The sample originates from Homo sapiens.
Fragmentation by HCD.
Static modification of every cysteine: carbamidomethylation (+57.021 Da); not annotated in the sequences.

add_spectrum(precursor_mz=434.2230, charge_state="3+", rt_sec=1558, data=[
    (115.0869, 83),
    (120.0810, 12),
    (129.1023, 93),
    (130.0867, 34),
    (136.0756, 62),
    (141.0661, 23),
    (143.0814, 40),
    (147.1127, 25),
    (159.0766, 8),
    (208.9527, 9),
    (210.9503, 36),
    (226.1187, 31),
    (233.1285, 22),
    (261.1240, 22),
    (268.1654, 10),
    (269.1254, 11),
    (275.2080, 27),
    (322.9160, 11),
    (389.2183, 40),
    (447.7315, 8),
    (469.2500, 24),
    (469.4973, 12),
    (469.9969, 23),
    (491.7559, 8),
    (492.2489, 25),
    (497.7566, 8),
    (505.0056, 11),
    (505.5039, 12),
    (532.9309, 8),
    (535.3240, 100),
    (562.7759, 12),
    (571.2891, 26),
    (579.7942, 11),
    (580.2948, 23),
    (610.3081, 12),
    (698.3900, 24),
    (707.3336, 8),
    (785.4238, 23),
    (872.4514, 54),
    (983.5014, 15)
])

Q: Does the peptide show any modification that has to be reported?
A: No modification to report.

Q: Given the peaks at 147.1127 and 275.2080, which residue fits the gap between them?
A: The spacing comes out at 128.0953. That corresponds to lysine (K), residue mass 128.0950.

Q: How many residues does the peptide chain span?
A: 12 amino acid residues.

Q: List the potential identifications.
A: AAGTQSSYPYKK
Certainty: 99%

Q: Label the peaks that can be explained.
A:
a2 115.0869
y1-H2O 129.1023
y1-NH3 130.0867
imm. Y 136.0756
internal GT-H2O 141.0661
b2 143.0814
y1 147.1127
internal GT 159.0766
internal YP-CO 233.1285
internal YP 261.1240
y4 2+ 268.1654
y2 275.2080
internal PYK 389.2183
y8-H2O 2+ 491.7559
y8-NH3 2+ 492.2489
y4 535.3240
y10 2+ 579.7942
y5 698.3900
y6 785.4238
y7 872.4514

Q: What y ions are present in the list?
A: y1, y2, y4, y5, y6, y7 and y10.